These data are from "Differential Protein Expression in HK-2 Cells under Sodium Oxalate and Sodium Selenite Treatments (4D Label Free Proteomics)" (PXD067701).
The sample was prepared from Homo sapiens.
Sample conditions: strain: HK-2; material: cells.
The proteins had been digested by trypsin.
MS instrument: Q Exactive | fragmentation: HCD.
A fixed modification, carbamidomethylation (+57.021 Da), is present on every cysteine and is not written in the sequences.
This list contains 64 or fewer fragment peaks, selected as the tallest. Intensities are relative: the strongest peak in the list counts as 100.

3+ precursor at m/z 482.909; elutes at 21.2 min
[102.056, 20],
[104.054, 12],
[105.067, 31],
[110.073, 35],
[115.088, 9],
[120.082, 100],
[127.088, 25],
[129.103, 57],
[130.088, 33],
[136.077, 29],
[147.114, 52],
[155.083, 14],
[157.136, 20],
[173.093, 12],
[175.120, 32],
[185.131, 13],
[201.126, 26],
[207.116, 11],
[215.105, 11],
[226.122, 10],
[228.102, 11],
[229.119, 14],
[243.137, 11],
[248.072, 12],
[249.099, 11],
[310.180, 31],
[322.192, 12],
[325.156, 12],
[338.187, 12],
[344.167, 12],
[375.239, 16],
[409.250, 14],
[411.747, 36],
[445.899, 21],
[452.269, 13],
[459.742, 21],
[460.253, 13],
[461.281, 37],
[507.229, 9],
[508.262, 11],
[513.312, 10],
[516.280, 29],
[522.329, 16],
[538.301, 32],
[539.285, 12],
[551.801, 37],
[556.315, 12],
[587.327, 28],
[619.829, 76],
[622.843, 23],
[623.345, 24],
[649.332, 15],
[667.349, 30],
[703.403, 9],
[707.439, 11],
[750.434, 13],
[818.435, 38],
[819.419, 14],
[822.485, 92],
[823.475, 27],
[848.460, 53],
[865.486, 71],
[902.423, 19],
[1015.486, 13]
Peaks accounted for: y1 at 147.114; y8 at 902.423; y9 at 1015.486; y9^2+ at 508.262; b2 at 248.072; y1-H2O at 129.103; y1-NH3 at 130.088; immonium E at 102.056; immonium H at 110.073
Peptide matches: {"SCALLDSSHSELK": "about even, 50%", "DDYSTAQRVTYK": "less likely, 10%"}
More than one peptide fits the precursor and some of the fragments.